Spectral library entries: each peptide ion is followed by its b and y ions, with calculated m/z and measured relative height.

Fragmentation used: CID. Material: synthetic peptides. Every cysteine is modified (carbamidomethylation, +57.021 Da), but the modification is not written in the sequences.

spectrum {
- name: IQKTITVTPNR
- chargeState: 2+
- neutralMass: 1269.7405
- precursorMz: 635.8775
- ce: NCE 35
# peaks
  242.150 = 23% (b2)
  292.692 = 1% (b5(2+))
  343.216 = 3% (b6(2+))
  370.245 = 12% (b3)
  386.215 = 22% (y3)
  443.274 = 4% (b8(2+))
  471.293 = 18% (b4)
  487.262 = 47% (y4)
  491.800 = 1% (b9(2+))
  515.306 = 96% (y9(2+))
  548.822 = 3% (b10(2+))
  579.336 = 15% (y10(2+))
  584.377 = 23% (b5)
  586.331 = 21% (y5)
  685.424 = 10% (b6)
  687.378 = 67% (y6)
  784.493 = 24% (b7)
  800.462 = 55% (y7)
  885.540 = 14% (b8)
  901.510 = 100% (y8)
  1029.605 = 46% (y9)
  1096.636 = 5% (b10)
}

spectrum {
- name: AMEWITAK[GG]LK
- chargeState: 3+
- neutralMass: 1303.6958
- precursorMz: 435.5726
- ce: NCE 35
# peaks
  147.113 = 9% (y1)
  203.085 = 22% (b2)
  251.671 = 7% (y3(2+))
  260.197 = 18% (y2)
  287.190 = 16% (y4(2+))
  332.127 = 8% (b3)
  337.713 = 57% (y5(2+))
  394.255 = 17% (y6(2+))
  487.295 = 17% (y7(2+))
  502.335 = 52% (y3)
  518.207 = 11% (b4)
  523.260 = 35% (b8(2+))
  551.816 = 100% (y8(2+))
  573.372 = 53% (y4)
  579.802 = 7% (b9(2+))
  617.337 = 21% (y9(2+))
  631.291 = 28% (b5)
  674.420 = 47% (y5)
  732.339 = 6% (b6)
  787.504 = 4% (y6)
}

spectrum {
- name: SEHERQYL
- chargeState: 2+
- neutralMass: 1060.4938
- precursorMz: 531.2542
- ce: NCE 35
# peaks
  217.082 = 2% (b2)
  295.165 = 5% (y2)
  354.141 = 5% (b3)
  384.175 = 16% (b6(2+))
  423.224 = 100% (y3)
  465.707 = 55% (b7(2+))
  483.183 = 6% (b4)
  487.738 = 2% (y7(2+))
  579.325 = 10% (y4)
  639.284 = 4% (b5)
  708.367 = 17% (y5)
  767.343 = 11% (b6)
  845.426 = 9% (y6)
  930.406 = 2% (b7)
}

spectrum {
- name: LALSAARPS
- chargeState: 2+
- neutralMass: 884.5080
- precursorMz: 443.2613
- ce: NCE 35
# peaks
  185.128 = 52% (b2)
  203.103 = 43% (y2)
  294.659 = 3% (y6(2+))
  298.213 = 38% (b3)
  342.214 = 16% (b7(2+))
  351.201 = 78% (y7(2+))
  359.204 = 24% (y3)
  385.245 = 40% (b4)
  386.719 = 7% (y8(2+))
  390.740 = 9% (b8(2+))
  430.241 = 100% (y4)
  456.282 = 36% (b5)
  501.278 = 46% (y5)
  527.319 = 13% (b6)
  588.310 = 90% (y6)
  683.420 = 77% (b7)
  701.394 = 86% (y7)
  772.431 = 11% (y8)
}

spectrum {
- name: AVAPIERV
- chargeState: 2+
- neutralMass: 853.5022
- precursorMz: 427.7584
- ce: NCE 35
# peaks
  171.113 = 30% (b2)
  242.150 = 33% (b3)
  274.187 = 1% (y2)
  307.187 = 59% (y5(2+))
  342.706 = 100% (y6(2+))
  369.219 = 4% (b7(2+))
  392.240 = 1% (y7(2+))
  403.230 = 2% (y3)
  516.314 = 3% (y4)
  613.367 = 82% (y5)
  684.404 = 47% (y6)
  737.430 = 1% (b7)
}

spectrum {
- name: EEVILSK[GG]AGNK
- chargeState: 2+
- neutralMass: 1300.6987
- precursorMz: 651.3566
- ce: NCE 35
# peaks
  259.092 = 11% (b2)
  261.156 = 4% (y2)
  318.177 = 14% (y3)
  358.161 = 20% (b3)
  389.214 = 25% (y4)
  416.238 = 3% (y7(2+))
  471.245 = 19% (b4)
  472.780 = 14% (y8(2+))
  522.314 = 23% (y9(2+))
  584.329 = 18% (b5)
  586.835 = 4% (y10(2+))
  631.352 = 24% (y5)
  671.361 = 3% (b6)
  718.384 = 100% (y6)
  831.468 = 84% (y7)
  913.499 = 8% (b7)
  944.552 = 41% (y8)
  984.536 = 9% (b8)
  1041.557 = 4% (b9)
  1043.621 = 9% (y9)
  1155.600 = 7% (b10)
}

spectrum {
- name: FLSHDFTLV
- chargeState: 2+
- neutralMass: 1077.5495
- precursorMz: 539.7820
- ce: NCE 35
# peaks
  231.170 = 18% (y2)
  261.160 = 5% (b2)
  332.218 = 3% (y3)
  409.706 = 1% (y7(2+))
  424.701 = 11% (b7(2+))
  479.286 = 1% (y4)
  481.243 = 100% (b8(2+))
  485.251 = 3% (b4)
  600.278 = 3% (b5)
  747.346 = 12% (b6)
  818.404 = 13% (y7)
  848.394 = 60% (b7)
  961.478 = 70% (b8)
}

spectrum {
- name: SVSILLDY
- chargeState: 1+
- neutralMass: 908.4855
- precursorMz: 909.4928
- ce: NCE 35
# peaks
  274.140 = 2% (b3)
  297.108 = 3% (y2)
  387.224 = 8% (b4)
  410.192 = 3% (y3)
  500.308 = 33% (b5)
  523.276 = 17% (y4)
  613.392 = 43% (b6)
  636.360 = 11% (y5)
  723.392 = 19% (y6)
  728.419 = 100% (b7)
}

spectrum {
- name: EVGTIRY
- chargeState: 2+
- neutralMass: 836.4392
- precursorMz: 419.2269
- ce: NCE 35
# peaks
  182.081 = 61% (y1)
  229.118 = 12% (b2)
  286.140 = 1% (b3)
  305.171 = 6% (y5(2+))
  328.690 = 11% (b6(2+))
  338.182 = 26% (y2)
  354.706 = 2% (y6(2+))
  387.187 = 6% (b4)
  451.266 = 23% (y3)
  500.271 = 5% (b5)
  552.314 = 2% (y4)
  609.336 = 38% (y5)
  656.373 = 100% (b6)
}

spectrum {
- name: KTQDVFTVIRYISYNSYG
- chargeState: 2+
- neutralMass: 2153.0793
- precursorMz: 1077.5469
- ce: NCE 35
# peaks
  326.135 = 2% (y3)
  358.208 = 2% (b3)
  440.178 = 5% (y4)
  473.235 = 16% (b4)
  516.790 = 2% (b9(2+))
  561.764 = 2% (y9(2+))
  572.304 = 9% (b5)
  594.840 = 3% (b10(2+))
  603.241 = 4% (y5)
  618.306 = 3% (y10(2+))
  667.841 = 6% (y11(2+))
  676.372 = 4% (b11(2+))
  690.273 = 11% (y6)
  718.364 = 12% (y12(2+))
  719.372 = 18% (b6)
  732.914 = 8% (b12(2+))
  776.430 = 9% (b13(2+))
  791.899 = 5% (y13(2+))
  803.357 = 6% (y7)
  820.420 = 8% (b7)
  841.433 = 4% (y14(2+))
  857.962 = 14% (b14(2+))
  914.983 = 61% (b15(2+))
  919.488 = 23% (b8)
  958.499 = 38% (b16(2+))
  962.976 = 6% (y16(2+))
  966.420 = 20% (y8)
  1013.499 = 65% (y17(2+))
  1032.572 = 28% (b9)
  1040.031 = 88% (b17(2+))
  1122.521 = 41% (y9)
  1188.674 = 22% (b10)
  1235.605 = 47% (y10)
  1334.674 = 26% (y11)
  1351.737 = 16% (b11)
  1435.722 = 43% (y12)
  1464.821 = 100% (b12)
  1551.853 = 14% (b13)
  1582.790 = 43% (y13)
  1681.858 = 28% (y14)
  1714.916 = 15% (b14)
  1796.885 = 11% (y15)
  1924.944 = 6% (y16)
}

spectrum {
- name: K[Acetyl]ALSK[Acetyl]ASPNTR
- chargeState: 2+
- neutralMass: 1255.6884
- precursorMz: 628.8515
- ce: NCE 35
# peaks
  242.150 = 20% (b2)
  276.167 = 2% (y2)
  355.234 = 39% (b3)
  390.210 = 3% (y3)
  408.222 = 3% (y7(2+))
  442.266 = 13% (b4)
  451.738 = 2% (y8(2+))
  487.262 = 100% (y4)
  491.272 = 1% (b9(2+))
  508.280 = 7% (y9(2+))
  541.796 = 2% (b10(2+))
  543.799 = 2% (y10(2+))
  574.294 = 83% (y5)
  612.372 = 41% (b5)
  645.331 = 72% (y6)
  683.409 = 26% (b6)
  770.441 = 27% (b7)
  815.437 = 28% (y7)
  867.493 = 2% (b8)
  902.469 = 55% (y8)
  981.536 = 2% (b9)
  1015.553 = 38% (y9)
  1082.584 = 3% (b10)
  1086.590 = 3% (y10)
}

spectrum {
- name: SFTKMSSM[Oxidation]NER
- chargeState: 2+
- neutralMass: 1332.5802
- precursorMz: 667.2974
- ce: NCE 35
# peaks
  235.108 = 4% (b2)
  336.155 = 6% (b3)
  418.204 = 6% (y3)
  464.250 = 6% (b4)
  499.723 = 23% (y8(2+))
  515.720 = 2% (b9(2+))
  550.247 = 49% (y9(2+))
  565.240 = 9% (y4)
  580.242 = 4% (b10(2+))
  595.291 = 26% (b5)
  623.781 = 13% (y10(2+))
  652.272 = 23% (y5)
  682.323 = 6% (b6)
  739.304 = 68% (y6)
  769.355 = 4% (b7)
  870.344 = 100% (y7)
  998.439 = 15% (y8)
  1030.433 = 4% (b9)
  1099.487 = 6% (y9)
  1159.476 = 6% (b10)
}